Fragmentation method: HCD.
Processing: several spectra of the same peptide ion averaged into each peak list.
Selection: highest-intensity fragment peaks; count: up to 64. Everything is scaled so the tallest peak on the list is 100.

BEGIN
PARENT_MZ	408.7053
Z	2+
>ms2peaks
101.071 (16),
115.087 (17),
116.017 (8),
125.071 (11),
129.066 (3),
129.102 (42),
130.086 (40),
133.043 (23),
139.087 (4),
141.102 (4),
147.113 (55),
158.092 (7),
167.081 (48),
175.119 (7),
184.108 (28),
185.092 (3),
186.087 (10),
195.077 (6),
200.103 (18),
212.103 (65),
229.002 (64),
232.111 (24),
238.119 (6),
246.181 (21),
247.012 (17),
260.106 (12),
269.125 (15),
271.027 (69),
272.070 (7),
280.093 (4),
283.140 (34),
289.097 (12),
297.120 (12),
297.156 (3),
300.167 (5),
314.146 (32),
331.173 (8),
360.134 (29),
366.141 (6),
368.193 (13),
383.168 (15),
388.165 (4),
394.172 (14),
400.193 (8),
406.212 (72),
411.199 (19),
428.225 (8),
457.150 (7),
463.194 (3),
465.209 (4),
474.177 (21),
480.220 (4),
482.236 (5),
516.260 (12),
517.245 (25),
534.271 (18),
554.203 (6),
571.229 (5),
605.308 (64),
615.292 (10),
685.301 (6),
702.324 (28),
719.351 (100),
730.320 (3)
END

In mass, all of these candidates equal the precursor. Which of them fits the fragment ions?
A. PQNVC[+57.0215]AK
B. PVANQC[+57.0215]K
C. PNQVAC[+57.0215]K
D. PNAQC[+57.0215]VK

D, namely PNAQC[+57.0215]VK. The matched b and y ions number 2 for A, 2 for B, 4 for C and 10 for D.

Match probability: 0.99
Identified fragments: 719.351 [y6], 406.212 [y3], 212.103 [b2], 605.308 [y5], 147.113 [y1], 129.102 [y1-H2O], 130.086 [y1-NH3], 283.140 [b3], 314.146 [internal NAQ], 360.134 [internal AQC[+57.0215]], 702.324 [y6-NH3], 184.108 [a2], 517.245 [y4-NH3], 232.111 [internal C[+57.0215]V-CO], 133.043 [C(cam) immonium], 246.181 [y2], 474.177 [internal NAQC[+57.0215]], 411.199 [b4], 200.103 [internal AQ], 534.271 [y4], 101.071 [Q immonium], 394.172 [b4-NH3], 289.097 [internal QC[+57.0215]], 516.260 [y4-H2O], 260.106 [internal C[+57.0215]V], 186.087 [internal NA], 400.193 [prec-NH3++], 158.092 [internal NA-CO], 195.077 [b2-NH3], 554.203 [b5-NH3], 571.229 [b5], 388.165 [internal QC[+57.0215]V]